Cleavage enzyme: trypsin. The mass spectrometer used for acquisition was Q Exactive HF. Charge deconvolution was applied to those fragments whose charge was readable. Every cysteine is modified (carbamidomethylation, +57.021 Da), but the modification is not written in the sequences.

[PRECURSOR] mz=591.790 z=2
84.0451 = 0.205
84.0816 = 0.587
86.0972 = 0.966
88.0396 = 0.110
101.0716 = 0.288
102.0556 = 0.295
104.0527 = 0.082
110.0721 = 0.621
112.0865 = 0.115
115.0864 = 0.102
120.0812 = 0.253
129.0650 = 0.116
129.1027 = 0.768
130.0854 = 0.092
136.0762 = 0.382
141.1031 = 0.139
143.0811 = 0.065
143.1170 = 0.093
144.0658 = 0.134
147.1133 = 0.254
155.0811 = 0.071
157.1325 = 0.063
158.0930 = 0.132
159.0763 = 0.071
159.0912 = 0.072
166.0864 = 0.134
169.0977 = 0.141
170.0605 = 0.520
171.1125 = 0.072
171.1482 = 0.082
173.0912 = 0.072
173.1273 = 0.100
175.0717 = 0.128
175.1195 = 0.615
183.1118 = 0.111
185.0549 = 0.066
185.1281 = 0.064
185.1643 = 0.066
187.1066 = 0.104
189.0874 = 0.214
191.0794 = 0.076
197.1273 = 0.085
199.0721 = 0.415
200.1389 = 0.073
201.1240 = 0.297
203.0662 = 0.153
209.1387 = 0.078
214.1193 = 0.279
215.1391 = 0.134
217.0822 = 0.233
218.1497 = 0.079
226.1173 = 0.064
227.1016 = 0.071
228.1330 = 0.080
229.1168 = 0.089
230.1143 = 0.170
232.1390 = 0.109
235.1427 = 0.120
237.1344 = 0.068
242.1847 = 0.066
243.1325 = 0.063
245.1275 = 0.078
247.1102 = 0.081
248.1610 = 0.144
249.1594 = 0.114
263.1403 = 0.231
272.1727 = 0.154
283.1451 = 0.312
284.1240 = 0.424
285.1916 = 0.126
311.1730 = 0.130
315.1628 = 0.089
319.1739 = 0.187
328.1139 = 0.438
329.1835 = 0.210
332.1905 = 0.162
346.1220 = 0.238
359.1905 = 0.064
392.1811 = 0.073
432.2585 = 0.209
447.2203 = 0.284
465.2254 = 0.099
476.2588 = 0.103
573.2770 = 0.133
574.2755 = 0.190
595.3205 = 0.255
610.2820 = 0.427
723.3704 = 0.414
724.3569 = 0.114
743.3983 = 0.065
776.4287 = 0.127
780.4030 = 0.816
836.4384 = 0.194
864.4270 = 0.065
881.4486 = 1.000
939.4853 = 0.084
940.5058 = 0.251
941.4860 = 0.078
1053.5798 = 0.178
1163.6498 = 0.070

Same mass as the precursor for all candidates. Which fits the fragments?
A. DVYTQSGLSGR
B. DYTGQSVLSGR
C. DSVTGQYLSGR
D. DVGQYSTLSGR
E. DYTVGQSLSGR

The peptide is DSVTGQYLSGR (C).

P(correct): 99%
Identified fragments: 175.1195 (y1), 232.1390 (y2), 319.1739 (y3), 432.2585 (y4), 595.3205 (y5), 723.3704 (y6), 780.4030 (y7), 881.4486 (y8), 203.0662 (b2), 158.0930 (y1-NH3), 185.0549 (b2-H2O), 284.1240 (b3-H2O), 88.0396 (a1), 175.0717 (a2), 84.0451 (Imm-Q-NH3), 86.0972 (Imm-L/I), 101.0716 (Imm-Q), 112.0865 (Imm-R-NH3), 136.0762 (Imm-Y)